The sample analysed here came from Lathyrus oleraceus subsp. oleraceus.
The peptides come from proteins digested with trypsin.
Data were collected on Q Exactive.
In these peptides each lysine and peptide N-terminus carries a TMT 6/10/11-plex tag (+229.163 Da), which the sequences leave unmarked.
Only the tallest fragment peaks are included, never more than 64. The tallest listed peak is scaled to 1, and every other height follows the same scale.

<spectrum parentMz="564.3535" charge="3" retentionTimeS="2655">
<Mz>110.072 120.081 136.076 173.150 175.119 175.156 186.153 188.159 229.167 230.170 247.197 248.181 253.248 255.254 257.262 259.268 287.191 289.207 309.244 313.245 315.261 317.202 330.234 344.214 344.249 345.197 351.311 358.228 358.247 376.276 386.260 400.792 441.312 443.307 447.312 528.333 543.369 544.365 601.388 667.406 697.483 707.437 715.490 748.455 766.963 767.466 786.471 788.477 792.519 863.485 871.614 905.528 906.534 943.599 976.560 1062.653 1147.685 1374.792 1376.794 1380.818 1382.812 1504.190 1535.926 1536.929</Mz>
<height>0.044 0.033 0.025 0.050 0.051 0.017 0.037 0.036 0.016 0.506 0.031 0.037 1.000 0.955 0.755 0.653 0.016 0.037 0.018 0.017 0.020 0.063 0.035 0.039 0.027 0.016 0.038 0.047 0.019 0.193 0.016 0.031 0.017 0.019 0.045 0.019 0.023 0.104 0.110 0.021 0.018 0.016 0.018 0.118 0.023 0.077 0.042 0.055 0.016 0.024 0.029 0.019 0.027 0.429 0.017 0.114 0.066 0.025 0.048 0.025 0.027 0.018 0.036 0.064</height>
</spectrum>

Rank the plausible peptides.
QKLDFGPAK (prob. 99%)

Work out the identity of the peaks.
120.081 = imm. F, 230.170 = whole tag, 330.234 = a1, 358.228 = b1, 358.247 = b2(2+), 376.276 = y1, 447.312 = y2, 544.365 = y3, 601.388 = y4, 715.490 = b2, 748.455 = y5, 863.485 = y6, 943.599 = b4, 976.560 = y7, 1147.685 = b6

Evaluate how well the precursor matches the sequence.
Error in ppm: 0.0 (calculated m/z 564.3535).